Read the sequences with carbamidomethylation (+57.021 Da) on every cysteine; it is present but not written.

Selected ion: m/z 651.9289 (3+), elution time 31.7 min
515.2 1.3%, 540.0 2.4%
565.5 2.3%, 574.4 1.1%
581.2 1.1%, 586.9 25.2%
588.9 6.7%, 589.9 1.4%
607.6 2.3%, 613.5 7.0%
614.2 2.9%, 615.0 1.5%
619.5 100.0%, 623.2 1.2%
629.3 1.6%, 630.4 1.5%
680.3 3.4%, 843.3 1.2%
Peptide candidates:
1) NGPRDAS(ph)PPGS(ph)EPEIDR	90%
PTMs: phosphorylation on S7 and phosphorylation on S11
Molecular formula: C73H118N24O35P2
Calculated monoisotopic mass: 1952.7667 Da
Precursor mass error: -0.9 ppm
Matched intensity: 67%
Backbone bonds with an ion: 1 of 16
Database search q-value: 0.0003
Observed mass: 1952.765 Da
Peak assignments:
619.5  precursor-H3PO4+++
588.9  y10++
680.3  b7-H3PO4

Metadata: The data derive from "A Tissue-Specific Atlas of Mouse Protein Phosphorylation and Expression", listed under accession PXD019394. In terms of species, the sample is from Mus musculus. The sample was digested using trypsin. MS/MS on LTQ Orbitrap, fragmentation by CID. Fragment tolerance: 0.5 m/z.